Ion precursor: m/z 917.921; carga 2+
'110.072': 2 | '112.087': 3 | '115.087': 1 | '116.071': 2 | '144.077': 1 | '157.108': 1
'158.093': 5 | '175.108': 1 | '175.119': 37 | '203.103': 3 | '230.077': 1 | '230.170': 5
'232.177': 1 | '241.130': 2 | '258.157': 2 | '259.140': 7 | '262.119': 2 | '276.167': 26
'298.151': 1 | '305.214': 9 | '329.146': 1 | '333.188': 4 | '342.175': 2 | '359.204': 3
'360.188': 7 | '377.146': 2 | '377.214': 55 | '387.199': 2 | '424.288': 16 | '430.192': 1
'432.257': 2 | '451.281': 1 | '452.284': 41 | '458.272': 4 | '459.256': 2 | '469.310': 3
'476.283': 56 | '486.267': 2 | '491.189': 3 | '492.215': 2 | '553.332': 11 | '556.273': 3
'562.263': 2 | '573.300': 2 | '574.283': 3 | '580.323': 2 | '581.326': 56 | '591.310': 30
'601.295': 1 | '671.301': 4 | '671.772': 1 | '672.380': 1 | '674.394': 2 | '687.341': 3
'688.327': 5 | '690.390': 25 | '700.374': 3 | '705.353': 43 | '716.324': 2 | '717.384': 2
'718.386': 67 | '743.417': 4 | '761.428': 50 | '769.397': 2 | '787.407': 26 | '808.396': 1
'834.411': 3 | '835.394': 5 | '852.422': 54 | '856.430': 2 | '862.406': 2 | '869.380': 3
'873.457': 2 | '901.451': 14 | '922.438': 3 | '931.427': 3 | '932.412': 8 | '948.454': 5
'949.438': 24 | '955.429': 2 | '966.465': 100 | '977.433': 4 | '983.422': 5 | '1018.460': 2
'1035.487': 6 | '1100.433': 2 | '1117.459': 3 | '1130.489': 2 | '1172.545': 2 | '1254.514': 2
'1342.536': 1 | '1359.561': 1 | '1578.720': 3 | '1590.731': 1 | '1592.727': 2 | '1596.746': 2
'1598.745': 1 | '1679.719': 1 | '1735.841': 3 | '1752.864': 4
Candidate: (+304.21)-FEHC(+47.98)NFNDVTTR (90%)
Formula: C71[13C]7H116N20[15N]2O27S
Calculated mass: 1833.8277 Da
Intensity explained: 79%
Bonds covered: 11 of 11
Residues the ladder does not order: none
What each peak is: 966.465 y8, 718.386 b3, 476.283 y4, 581.326 b2, 377.214 y3, 852.422 y7, 705.353 y6, 452.284 b1, 175.119 y1, 591.310 y5, 276.167 y2, 690.390 a3, 949.438 y8-NH3, 424.288 a1, 553.332 a2, 305.214 whole tag, 259.140 y2-NH3, 360.188 y3-NH3, 688.327 y6-NH3, 158.093 y1-NH3, 983.422 b5, 948.454 y8-H2O, 835.394 y7-NH3, 458.272 y4-H2O, 834.411 y7-H2O, 491.189 internal NFND, 574.283 y5-NH3, 359.204 y3-H2O, 112.087 imm R-NH3, 687.341 y6-H2O, 1117.459 y9, 869.380 b4, 700.374 b3-H2O, 203.103 internal TT, 1100.433 y9-NH3, 377.146 internal FND, 262.119 internal NF, 573.300 y5-H2O, 459.256 y4-NH3, 955.429 a5, 1254.514 y10, 110.072 imm H, 1130.489 b6, 258.157 y2-H2O, 230.077 internal ND, 175.108 internal TT-CO, 1342.536 b8-NH3, 157.108 y1-H2O, 1359.561 b8, 671.772 b8-NH3²⁺, 430.192 internal NDVT, 329.146 internal NDV

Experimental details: Source species: Homo sapiens. Enzymatic digestion was performed using trypsin. The instrument was Q Exactive HF-X. Where isotope peaks gave a fragment's charge, it was converted to its singly charged m/z.